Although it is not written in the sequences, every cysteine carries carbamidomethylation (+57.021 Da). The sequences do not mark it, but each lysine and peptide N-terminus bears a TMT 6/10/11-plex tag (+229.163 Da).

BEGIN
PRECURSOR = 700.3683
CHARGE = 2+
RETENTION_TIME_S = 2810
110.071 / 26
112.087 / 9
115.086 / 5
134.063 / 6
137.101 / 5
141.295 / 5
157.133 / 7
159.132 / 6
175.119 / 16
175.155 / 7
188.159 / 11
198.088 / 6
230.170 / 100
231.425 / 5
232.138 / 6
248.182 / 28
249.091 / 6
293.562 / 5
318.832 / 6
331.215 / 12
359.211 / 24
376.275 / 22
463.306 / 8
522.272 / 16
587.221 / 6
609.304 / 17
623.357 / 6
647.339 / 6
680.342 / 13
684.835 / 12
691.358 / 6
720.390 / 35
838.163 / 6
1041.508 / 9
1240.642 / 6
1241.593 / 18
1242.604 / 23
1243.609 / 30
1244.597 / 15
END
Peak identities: 376.275 is y1, 463.306 is y2, 720.390 is y4, 1041.508 is y7, 359.211 is b1, 522.272 is b2, 609.304 is b3, 680.342 is b4, 331.215 is a1, 691.358 is precursor-H2O(2+), 230.170 is whole tag
Proposed peptide: EYSAPCSK
Posterior probability: 99%
Mods: only the fixed ones; Precursor mass error: +0.1 ppm; Backbone bonds with an ion: 6 of 7; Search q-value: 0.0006; Protein match: Alpha-2-macroglobulin (A2M, Q7SIH1); Taxon: Bos taurus; Precursor neutral mass: 1398.722 Da; Peptide ends: one end was not made by the enzyme; Residues whose order the peaks leave open: P5-C6

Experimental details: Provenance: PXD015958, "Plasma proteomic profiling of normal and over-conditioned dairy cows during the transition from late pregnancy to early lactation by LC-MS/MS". The sample was sourced from Bos taurus. The study asks how the plasma proteome of dairy cows changes during the transition from late pregnancy to early lactation, and whether it differs between over-conditioned (high body condition score) and normal cows. Plasma from 5 cows per group at days -49, +7 and +21 relative to calving was measured by TMT 10plex quantitative proteomics, with a pooled internal standard in each plex. The sample: strain: Holstein; material: blood plasma. The proteins underwent trypsin digestion. Mass spectrometer: Q Exactive Plus.